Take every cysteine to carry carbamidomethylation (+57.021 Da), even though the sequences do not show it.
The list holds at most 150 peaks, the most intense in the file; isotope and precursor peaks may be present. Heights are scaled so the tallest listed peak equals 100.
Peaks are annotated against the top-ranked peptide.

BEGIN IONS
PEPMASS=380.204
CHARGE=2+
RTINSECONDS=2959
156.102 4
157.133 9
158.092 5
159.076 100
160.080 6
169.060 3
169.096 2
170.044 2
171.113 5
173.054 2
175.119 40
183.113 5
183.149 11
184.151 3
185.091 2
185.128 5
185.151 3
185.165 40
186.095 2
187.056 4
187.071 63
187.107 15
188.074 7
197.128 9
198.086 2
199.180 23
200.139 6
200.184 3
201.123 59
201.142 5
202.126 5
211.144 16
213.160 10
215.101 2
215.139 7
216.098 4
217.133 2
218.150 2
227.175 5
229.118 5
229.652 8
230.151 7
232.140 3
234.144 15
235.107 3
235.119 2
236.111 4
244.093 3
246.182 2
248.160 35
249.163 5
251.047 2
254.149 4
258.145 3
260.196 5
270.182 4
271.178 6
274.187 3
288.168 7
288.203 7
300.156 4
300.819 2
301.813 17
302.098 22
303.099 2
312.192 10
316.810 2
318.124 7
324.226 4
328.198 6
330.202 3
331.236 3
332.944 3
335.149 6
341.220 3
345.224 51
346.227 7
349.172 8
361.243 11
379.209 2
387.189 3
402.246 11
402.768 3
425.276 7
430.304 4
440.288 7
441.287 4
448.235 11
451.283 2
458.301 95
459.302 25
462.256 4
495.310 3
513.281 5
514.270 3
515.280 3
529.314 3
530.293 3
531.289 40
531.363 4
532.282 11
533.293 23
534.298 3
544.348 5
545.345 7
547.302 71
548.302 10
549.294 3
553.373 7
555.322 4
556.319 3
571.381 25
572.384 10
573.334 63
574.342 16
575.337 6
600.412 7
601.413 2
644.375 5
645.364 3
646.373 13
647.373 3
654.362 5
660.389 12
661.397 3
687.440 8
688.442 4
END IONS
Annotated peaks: 175.119 [y1 +R]; 288.203 [y2 +L]; 345.224 [y3 +G]; 573.334 [y5 +DI]; 644.375 [y6 +A]; 187.071 [b2 +DA]; 302.098 [b3 +D]; 158.092 [y1-NH3]; 271.178 [y2-NH3]; 328.198 [y3-NH3]; 555.322 [y5-H2O]; 169.060 [b2-H2O]; 159.076 [a2]; 300.156 [ADI internal]; 160.080 [a2 isotope]; 188.074 [b2 isotope]; 303.099 [b3 isotope]; 346.227 [y3 isotope]; 574.342 [y5 isotope]
Rank 1: DADIGLR, secure
Elemental formula: C31H54N10O12
Monoisotopic mass: 758.3923 Da
Protein match: Septum site-determining protein MinD (minD2, O67033)
Protein positions: 38-44
Protein's organism: Aquifex aeolicus
Measured neutral mass: 758.393 Da
Specificity: one end was not made by the enzyme
Stretches of unproven order: none

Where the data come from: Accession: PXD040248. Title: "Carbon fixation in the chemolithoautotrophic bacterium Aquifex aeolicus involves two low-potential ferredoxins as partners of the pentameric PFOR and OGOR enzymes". The biological material was derived from Aquifex aeolicus. The proteins were cleaved with trypsin. The fragmentation method was HCD, and the measurements were made on Q Exactive.